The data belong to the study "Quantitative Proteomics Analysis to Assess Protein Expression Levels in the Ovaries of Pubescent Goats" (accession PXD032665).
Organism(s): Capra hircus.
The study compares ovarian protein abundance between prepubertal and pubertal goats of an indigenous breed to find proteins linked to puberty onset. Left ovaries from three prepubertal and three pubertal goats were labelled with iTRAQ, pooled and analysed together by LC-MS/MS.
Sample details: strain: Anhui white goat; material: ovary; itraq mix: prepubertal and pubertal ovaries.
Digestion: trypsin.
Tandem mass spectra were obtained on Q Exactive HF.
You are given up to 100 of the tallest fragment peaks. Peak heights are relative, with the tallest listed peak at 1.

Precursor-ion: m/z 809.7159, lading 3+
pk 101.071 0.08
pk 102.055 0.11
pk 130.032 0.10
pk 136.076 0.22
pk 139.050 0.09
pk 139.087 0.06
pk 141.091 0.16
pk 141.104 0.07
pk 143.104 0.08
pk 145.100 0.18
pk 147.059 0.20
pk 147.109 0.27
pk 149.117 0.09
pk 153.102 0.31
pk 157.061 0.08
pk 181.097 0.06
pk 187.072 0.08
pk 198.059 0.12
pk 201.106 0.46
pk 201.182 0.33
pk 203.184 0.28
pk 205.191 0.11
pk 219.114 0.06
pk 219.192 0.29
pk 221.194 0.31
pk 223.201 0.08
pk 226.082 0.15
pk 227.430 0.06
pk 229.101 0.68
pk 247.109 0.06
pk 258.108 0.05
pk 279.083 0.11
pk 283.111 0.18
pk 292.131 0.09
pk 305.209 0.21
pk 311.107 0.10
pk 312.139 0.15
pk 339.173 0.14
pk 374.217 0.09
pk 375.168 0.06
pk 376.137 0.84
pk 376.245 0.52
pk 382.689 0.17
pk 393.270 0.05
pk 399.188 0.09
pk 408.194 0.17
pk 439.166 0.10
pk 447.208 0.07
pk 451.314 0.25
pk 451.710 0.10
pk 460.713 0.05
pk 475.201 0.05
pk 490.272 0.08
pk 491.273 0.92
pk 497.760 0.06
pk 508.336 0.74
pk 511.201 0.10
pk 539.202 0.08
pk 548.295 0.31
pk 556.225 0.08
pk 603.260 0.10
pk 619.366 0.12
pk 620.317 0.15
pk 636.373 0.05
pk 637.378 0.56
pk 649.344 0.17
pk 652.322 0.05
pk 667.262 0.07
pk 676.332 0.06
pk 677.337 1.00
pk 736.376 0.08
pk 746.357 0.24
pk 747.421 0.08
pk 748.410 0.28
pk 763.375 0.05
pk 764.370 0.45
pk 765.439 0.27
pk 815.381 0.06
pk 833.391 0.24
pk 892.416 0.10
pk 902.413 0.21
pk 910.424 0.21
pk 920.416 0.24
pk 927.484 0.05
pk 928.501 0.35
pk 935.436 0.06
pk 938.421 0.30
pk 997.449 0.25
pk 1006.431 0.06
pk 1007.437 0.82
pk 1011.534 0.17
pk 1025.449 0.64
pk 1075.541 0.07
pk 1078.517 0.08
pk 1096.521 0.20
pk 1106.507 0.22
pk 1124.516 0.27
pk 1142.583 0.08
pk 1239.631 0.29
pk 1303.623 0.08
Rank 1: (+304.21)-ADGESC(+71.04)SVPMM(+15.99)YQEGK(+304.21) - more likely than not; or (+304.21)-ADGESC(+71.04)SVPM(+15.99)MYQEGK(+304.21) - less likely
These differ only in where the modification sits.
Protein match: Antithrombin-III (SERPINC1, A0A452E4U5) | Observed mass: 2426.126 Da
Peak identities under the best match: y_1 = 451.314, y_2 = 508.336, y_3 = 637.378, y_4 = 765.439, y_5 = 928.501, y_6 = 1075.541, y_8 = 1303.623, y_8++ = 652.322, b_1 = 376.245, b_2 = 491.273, b_3 = 548.295, b_4 = 677.337, b_5 = 764.370, b_6 = 938.421, b_7 = 1025.449, b_8 = 1124.516, y_3-H2O = 619.366, y_4-H2O = 747.421, y_4-NH3 = 748.410, y_4-H2O++ = 374.217, y_6-CH4SO = 1011.534, y_7-CH4SO = 1142.583, y_8-CH4SO = 1239.631, y_8-CH4SO++ = 620.317, b_5-H2O = 746.357, b_6-H2O = 920.416, b_7-H2O = 1007.437, b_8-H2O = 1106.507, a_4 = 649.344, a_5 = 736.376, a_6 = 910.424, a_7 = 997.449, a_8 = 1096.521, internal-GE = 187.072, internal-PM-CO = 201.106, internal-PM = 229.101, internal-QE = 258.108, internal-MM(+15.99) = 279.083, internal-M(+15.99)Y-CO = 283.111, internal-M(+15.99)Y = 311.107, internal-PMM(+15.99) = 376.137, internal-M(+15.99)YQ = 439.166, internal-VPMM(+15.99) = 475.201, immonium Q = 101.071, immonium E = 102.055, immonium Y = 136.076, tag ion = 305.209